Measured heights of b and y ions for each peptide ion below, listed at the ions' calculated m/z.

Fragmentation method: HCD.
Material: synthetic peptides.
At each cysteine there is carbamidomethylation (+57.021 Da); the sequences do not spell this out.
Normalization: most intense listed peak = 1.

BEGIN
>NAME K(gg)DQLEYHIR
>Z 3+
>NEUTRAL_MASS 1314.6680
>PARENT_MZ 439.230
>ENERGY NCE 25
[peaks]
175.119;0.210 y1|213.135;0.270 y3 2+|243.619;0.030 b3 2+|
288.203;0.380 y2|294.666;0.790 y4 2+|300.161;0.020 b4 2+|
358.172;0.170 b2|359.188;0.130 y5 2+|364.682;0.020 b5 2+|
415.730;0.280 y6 2+|425.262;0.820 y3|479.759;0.250 y7 2+|
486.231;0.450 b3|514.743;0.030 b7 2+|537.272;0.740 y8 2+|
588.325;1.000 y4|599.315;0.240 b4|717.368;0.610 y5|
728.357;0.240 b5|830.452;0.220 y6|891.421;0.050 b6|
958.510;0.080 y7|1028.480;0.020 b7|1073.537;0.110 y8
END

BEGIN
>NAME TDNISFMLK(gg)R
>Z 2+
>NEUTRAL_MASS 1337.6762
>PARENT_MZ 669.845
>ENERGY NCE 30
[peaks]
175.119;0.070 y1|217.082;0.120 b2|331.125;0.340 b3|
417.257;0.060 y2|444.209;0.040 b4|530.341;0.100 y3|
531.241;0.020 b5|561.808;0.010 y8 2+|661.381;0.170 y4|
808.450;0.280 y5|895.482;1.000 y6|1008.566;0.130 y7|
1122.609;0.060 y8
END

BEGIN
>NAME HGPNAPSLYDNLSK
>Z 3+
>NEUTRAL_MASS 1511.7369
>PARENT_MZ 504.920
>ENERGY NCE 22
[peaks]
147.113;0.070 y1|195.088;0.020 b2|234.145;0.110 y2|
239.114;0.040 b5 2+|287.640;0.070 b6 2+|331.156;0.100 b7 2+|
370.185;0.220 y6 2+|387.698;0.010 b8 2+|406.183;0.180 b4|
426.727;0.120 y7 2+|461.272;0.060 y4|469.230;0.020 b9 2+|
477.220;0.960 b5|518.769;0.770 y9 2+|554.288;0.040 y10 2+|
576.299;0.340 y5|640.307;0.060 b12 2+|661.305;0.420 b7|
739.362;1.000 y6|774.389;0.250 b8|852.446;0.230 y7|
939.478;0.350 y8|1036.531;0.090 y9
END

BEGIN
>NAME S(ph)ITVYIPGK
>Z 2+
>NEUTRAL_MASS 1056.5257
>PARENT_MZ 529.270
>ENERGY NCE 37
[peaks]
147.113;0.160 y1|204.134;0.180 y2|281.090;0.020 b2|
301.187;1.000 y3|382.137;0.020 b3|414.271;0.070 y4|
577.334;0.070 y5|676.403;0.020 y6|777.451;0.030 y7
END

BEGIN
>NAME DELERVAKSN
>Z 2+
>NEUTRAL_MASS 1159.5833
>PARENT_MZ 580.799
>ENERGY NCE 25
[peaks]
220.093;0.500 y2|245.077;0.333 b2|348.188;0.167 y3|
458.764;0.333 y8 2+|514.772;1.000 b9 2+|523.285;0.500 y9 2+|
813.410;0.500 b7|941.505;0.667 b8
END

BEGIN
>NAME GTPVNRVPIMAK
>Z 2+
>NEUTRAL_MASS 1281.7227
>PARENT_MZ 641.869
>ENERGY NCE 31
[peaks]
147.113;0.230 y1|159.076;0.070 b2|218.150;0.280 y2|
256.129;0.020 b3|349.190;0.190 y3|411.235;0.050 b8 2+|
462.274;0.020 y4|467.777;0.030 b9 2+|533.297;0.040 b10 2+|
559.327;0.170 y5|562.834;1.000 y10 2+|568.816;0.020 b11 2+|
613.358;0.020 y11 2+|625.342;0.070 b6|658.396;0.030 y6|
724.410;0.130 b7|814.497;0.020 y7|928.540;0.090 y8|
934.547;0.190 b9|1027.608;0.040 y9|1065.587;0.180 b10|
1124.661;0.170 y10|1136.625;0.120 b11
END

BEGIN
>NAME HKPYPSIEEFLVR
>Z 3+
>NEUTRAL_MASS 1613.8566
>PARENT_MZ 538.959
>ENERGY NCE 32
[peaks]
175.119;0.220 y1|263.642;0.010 b4 2+|266.161;0.200 b2|
267.674;0.030 y4 2+|274.187;0.190 y2|312.169;0.100 b5 2+|
332.195;0.020 y5 2+|355.685;0.200 b6 2+|363.214;0.010 b3|
387.271;0.220 y3|412.227;0.110 b7 2+|453.258;0.010 y7 2+|
476.748;0.070 b8 2+|526.277;0.140 b4|534.340;0.490 y4|
541.269;0.060 b9 2+|545.301;0.090 y9 2+|614.803;0.020 b10 2+|
663.382;0.630 y5|710.362;0.110 b6|739.406;0.010 y12 2+|
792.425;1.000 y6|823.446;0.050 b7|905.509;0.240 y7|
952.489;0.030 b8|992.541;0.220 y8|1081.531;0.020 b9|
1089.594;0.050 y9
END

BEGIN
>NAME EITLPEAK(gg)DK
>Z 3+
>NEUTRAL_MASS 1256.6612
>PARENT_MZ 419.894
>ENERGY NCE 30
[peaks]
147.113;0.100 y1|243.134;0.060 b2|262.140;0.080 y2|
344.182;0.130 b3|401.209;1.000 y6 2+|457.266;0.030 b4|
457.751;0.030 y7 2+|504.278;0.160 y3|508.275;0.020 y8 2+|
575.315;0.460 y4|704.357;0.300 y5|801.410;0.380 y6
END